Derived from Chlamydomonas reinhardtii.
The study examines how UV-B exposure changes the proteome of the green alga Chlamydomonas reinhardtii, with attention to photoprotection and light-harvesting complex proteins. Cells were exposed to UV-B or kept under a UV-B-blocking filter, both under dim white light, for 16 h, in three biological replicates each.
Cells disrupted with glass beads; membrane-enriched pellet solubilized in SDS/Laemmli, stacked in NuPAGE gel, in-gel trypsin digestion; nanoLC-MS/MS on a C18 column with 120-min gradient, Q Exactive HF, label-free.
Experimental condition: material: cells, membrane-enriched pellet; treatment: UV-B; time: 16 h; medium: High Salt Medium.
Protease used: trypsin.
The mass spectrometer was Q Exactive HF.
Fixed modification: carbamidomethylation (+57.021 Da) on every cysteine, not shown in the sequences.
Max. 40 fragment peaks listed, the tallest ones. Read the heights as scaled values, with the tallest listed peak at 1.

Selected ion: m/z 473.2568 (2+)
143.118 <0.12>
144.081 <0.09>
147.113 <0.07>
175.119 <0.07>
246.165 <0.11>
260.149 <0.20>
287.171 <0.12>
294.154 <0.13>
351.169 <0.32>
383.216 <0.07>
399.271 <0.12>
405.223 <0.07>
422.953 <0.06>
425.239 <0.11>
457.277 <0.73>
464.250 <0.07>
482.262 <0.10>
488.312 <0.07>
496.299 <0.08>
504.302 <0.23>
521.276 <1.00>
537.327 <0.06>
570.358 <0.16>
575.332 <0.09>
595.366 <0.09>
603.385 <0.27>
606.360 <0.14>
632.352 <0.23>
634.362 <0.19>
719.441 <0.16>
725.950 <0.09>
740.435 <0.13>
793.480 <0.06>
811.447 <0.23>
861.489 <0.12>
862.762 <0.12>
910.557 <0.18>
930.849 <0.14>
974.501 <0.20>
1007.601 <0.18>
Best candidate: (pyro)-QSLLGIGM(ox)K (very strong, 99%)
PTMs: cyclisation to pyroglutamate on the N-terminus and oxidation on M8
Molecular formula: C41H72N10O13S
Theoretical neutral mass: 944.5001 Da
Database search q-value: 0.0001
Protein match: Uncharacterized protein (CHLRE_06g278750v5, A8J1X0)
Residues: 197-205
Residues the ladder does not order: Q1-L3, G7-M8
Annotation:
y1	147.11
y3-CH4SO	287.17
y3	351.17
b4	425.24
y5-CH4SO	457.28
y4	464.25
b5	482.26
y5	521.28
y6-CH4SO	570.36
y6	634.36